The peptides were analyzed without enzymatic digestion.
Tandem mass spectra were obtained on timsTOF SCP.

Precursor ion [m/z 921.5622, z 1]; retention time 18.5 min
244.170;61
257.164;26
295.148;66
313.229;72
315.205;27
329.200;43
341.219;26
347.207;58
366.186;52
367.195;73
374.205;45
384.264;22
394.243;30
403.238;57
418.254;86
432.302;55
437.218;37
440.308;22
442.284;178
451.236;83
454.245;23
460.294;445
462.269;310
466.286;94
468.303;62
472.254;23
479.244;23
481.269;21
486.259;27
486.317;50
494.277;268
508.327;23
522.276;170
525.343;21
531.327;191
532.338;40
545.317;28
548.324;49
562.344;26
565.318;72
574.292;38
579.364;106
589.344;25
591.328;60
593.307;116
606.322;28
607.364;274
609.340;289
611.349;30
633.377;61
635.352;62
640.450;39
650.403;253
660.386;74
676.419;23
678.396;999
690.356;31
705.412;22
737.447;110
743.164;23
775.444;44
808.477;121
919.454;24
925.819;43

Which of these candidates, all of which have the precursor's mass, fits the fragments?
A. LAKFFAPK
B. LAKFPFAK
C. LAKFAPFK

(A)

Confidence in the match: confident, 99%
Marked peaks: 244.170: y2, 295.148: int. FF, 313.229: b3, 315.205: y3, 347.207: int. AKF, 366.186: int. FFA, 432.302: a4, 442.284: b4-18, 460.294: b4, 462.269: y4, 494.277: int. AKFF, 579.364: a5, 589.344: b5-18, 607.364: b5, 609.340: y5, 650.403: a6, 660.386: b6-18, 678.396: b6, 737.447: y6, 775.444: b7, 808.477: y7